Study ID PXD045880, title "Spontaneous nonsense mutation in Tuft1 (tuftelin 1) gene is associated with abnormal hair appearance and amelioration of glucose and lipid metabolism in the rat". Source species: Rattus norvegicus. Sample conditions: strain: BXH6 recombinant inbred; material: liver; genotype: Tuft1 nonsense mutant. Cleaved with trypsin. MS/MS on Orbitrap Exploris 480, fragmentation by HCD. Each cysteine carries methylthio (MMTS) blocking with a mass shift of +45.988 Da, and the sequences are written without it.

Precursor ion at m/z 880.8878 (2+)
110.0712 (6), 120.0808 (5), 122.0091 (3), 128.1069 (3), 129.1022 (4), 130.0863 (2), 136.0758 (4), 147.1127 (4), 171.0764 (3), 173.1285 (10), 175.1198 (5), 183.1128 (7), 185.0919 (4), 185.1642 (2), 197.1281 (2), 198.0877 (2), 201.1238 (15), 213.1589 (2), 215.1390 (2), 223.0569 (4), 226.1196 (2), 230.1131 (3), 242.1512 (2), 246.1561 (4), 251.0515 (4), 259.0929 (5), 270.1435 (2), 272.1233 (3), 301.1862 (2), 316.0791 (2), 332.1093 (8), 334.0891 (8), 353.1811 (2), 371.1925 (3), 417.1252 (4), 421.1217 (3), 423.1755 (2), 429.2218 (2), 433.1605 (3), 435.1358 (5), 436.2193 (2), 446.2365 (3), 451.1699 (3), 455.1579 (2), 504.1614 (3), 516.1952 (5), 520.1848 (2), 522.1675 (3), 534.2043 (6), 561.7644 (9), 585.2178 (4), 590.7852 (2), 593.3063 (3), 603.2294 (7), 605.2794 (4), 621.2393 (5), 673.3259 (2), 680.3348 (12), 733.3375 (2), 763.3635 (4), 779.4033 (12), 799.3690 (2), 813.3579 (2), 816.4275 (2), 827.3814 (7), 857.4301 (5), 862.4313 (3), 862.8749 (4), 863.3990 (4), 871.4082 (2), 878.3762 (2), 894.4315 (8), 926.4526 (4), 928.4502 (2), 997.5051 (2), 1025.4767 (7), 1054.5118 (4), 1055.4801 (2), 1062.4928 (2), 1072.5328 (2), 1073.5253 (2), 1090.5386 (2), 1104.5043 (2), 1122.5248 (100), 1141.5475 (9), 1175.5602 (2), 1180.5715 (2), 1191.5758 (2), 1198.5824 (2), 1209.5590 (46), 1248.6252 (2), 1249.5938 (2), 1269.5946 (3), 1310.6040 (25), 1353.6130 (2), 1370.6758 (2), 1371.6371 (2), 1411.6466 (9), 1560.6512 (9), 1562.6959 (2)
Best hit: VTCTTSPMDVSFAEAR (99%)
Modified residues: only the fixed ones | Molecular formula: C72H117N19O26S3 | Theoretical neutral mass: 1759.7579 Da | Bonds covered: 13 of 15
Labelled peaks:
175.1198: y1
246.1561: y2
446.2365: y4
593.3063: y5
680.3348: y6
779.4033: y7
894.4315: y8
1025.4767: y9
1122.5248: y10
561.7644: y10++
1209.5590: y11
605.2794: y11++
1310.6040: y12
1411.6466: y13
1560.6512: y14
201.1238: b2
451.1699: b4
1104.5043: y10-H2O
183.1128: b2-H2O
332.1093: b3-H2O
433.1605: b4-H2O
534.2043: b5-H2O
621.2393: b6-H2O
173.1285: a2
423.1755: a4
185.0919: SP internal
223.0569: TC-CO internal
251.0515: TC internal
272.1233: AEA internal
120.0808: imm(F)